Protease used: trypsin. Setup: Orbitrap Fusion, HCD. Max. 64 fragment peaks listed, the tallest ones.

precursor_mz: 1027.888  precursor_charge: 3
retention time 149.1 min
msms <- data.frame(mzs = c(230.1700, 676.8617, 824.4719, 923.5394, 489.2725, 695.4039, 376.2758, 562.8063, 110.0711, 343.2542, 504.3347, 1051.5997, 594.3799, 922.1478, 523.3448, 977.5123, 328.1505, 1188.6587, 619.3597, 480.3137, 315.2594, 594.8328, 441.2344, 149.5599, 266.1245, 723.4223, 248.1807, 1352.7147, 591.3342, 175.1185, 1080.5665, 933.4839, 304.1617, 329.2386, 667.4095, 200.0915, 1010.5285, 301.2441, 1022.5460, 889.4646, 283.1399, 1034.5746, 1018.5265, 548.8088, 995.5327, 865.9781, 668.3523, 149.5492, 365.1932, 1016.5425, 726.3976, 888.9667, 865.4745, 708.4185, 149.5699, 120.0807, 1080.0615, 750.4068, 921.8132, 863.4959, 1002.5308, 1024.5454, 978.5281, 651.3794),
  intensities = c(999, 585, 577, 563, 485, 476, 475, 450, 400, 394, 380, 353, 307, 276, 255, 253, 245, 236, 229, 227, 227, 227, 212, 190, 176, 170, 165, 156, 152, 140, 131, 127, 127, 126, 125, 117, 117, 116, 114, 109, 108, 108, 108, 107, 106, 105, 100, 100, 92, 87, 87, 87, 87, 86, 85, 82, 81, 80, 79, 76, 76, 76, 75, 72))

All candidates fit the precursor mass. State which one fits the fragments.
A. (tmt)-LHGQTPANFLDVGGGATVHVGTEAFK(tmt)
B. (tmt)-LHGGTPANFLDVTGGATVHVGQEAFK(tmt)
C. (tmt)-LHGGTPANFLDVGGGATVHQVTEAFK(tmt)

Candidate C, (tmt)-LHGGTPANFLDVGGGATVHQVTEAFK(tmt). Looking at matched b and y ions, we get 9 for A, 15 for B and 20 for C.

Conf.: high
Ion assignments: intact tag (230.1700) | b11^2+ (676.8617) | y5 (824.4719) | y6 (923.5394) | b8^2+ (489.2725) | b5 (695.4039) | y1 (376.2758) | b9^2+ (562.8063) | immonium H (110.0711) | b1 (343.2542) | y7 (1051.5997) | y3 (594.3799) | y2 (523.3448) | y8 (1188.6587) | b2 (480.3137) | a1 (315.2594) | y8^2+ (594.8328) | internal HQ (266.1245) | y4 (723.4223) | b11 (1352.7147) | b20^2+ isotope (1080.5665) | a5 (667.4095) | b17-NH3^2+ (889.4646) | internal PAN (283.1399) | y7-NH3 (1034.5746) | y15^2+ isotope (865.9781) | b11-NH3^2+ (668.3523) | internal VHQ (365.1932) | b12^2+ (726.3976) | b17-H2O^2+ (888.9667) | y15^2+ (865.4745) | immonium F (120.0807) | b20^2+ (1080.0615) | y12-NH3^2+ (750.4068) | b7 (863.4959)